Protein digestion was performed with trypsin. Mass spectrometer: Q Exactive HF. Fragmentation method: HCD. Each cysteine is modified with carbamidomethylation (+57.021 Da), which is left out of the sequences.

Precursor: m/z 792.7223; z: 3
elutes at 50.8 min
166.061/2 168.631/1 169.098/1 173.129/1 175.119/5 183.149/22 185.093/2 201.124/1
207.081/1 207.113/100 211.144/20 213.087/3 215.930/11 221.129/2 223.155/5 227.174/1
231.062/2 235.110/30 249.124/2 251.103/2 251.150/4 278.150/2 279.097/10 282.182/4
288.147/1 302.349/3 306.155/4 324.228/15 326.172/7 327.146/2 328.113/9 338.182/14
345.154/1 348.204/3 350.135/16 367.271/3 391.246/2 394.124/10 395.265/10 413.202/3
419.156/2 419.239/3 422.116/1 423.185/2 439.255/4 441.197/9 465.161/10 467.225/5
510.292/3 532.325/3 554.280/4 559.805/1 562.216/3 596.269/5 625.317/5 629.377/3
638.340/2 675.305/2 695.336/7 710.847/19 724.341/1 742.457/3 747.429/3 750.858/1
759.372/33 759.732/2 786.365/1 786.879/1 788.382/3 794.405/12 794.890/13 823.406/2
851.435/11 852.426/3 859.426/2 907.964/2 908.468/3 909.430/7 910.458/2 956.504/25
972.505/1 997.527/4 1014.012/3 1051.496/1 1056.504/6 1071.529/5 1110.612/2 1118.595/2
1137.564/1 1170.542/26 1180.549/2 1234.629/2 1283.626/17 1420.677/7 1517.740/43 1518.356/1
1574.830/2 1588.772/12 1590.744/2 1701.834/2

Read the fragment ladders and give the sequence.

Charge 3+ and m/z 792.7223 put the neutral mass of the precursor at 2375.145 Da.

The y ions, taken from the C-terminus, build up from water plus a proton (19.018):
y1 175.119: +156.101 = R
y2 338.182: +163.063 = Y
y3 467.225: +129.043 = E
y4 596.269: +129.044 = E
y5 695.336: +99.067 = V
y6 794.405: +99.069 = V
y7 909.430: +115.025 = D
y8 1056.504: +147.074 = F
y9 1170.542: +114.038 = N
y10 1283.626: +113.084 = L/I
y11 1420.677: +137.051 = H
y12 1517.740: +97.063 = P
y13 1588.772: +71.032 = A
End of the y ladder to MH+: 787.38 = a stretch that the mass alone does not identify

b-ion series, N-terminus onward, starting at 1.007 (a proton):
b2 235.110: +234.103 = possibly A + Y, or F + S, or H + P
b3 350.135: +115.025 = D
b4 465.161: +115.026 = D
b5 562.216: +97.055 = P
b6 675.305: +113.089 = L/I
b7 788.382: +113.077 = L/I
b8 859.426: +71.044 = A

The steps fix <234.103>DDPLLAPHLNFDVVEEYR, where a mass stands for residues that they leave open. L is written for L/I.

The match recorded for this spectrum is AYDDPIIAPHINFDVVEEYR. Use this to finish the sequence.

The gap of 234.103 is AY, calculated 234.100.
Peptide mass: 2375.143 Da (calculated).

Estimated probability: 0.99
Fragment annotation: a2 = 207.113 | y12 = 1517.740 | y12^2 = 759.372 | b2 = 235.110 | y9 = 1170.542 | y16^2 = 956.504 | PI-CO internal = 183.149 | PI internal = 211.144 | y11^2 = 710.847 | y10 = 1283.626 | b3 = 350.135 | PII internal = 324.228 | y2 = 338.182 | y13^2 = 794.890 | y13 = 1588.772 | y6 = 794.405 | y14^2 = 851.435 | PIIA internal = 395.265 | YD internal = 279.097 | b4 = 465.161 | YDD internal = 394.124 | DDPI internal = 441.197 | DDP internal = 328.113 | y5 = 695.336 | y7 = 909.430 | DPI internal = 326.172 | y11 = 1420.677 | y8 = 1056.504 | y4 = 596.269 | y1 = 175.119 | y18^2 = 1071.529 | y3 = 467.225 | HI-CO internal = 223.155 | HI internal = 251.150 | DPII internal = 439.255 | IAP internal = 282.182 | APH internal = 306.155 | PHI internal = 348.204 | y15^2 M+1 = 908.468 | PIIAPH internal = 629.377 | IAPH internal = 419.239 | b5 = 562.216 | y17^2 = 1014.012 | DP internal = 213.087 | b7 = 788.382 | YD-CO internal = 251.103 | y15^2 = 907.964 | b6 = 675.305 | DP-CO internal = 185.093 | DD internal = 231.062 | b8 = 859.426 | II internal = 227.174 | y12-NH3^2 = 750.858 | AP internal = 169.098 | PHINFD internal = 724.341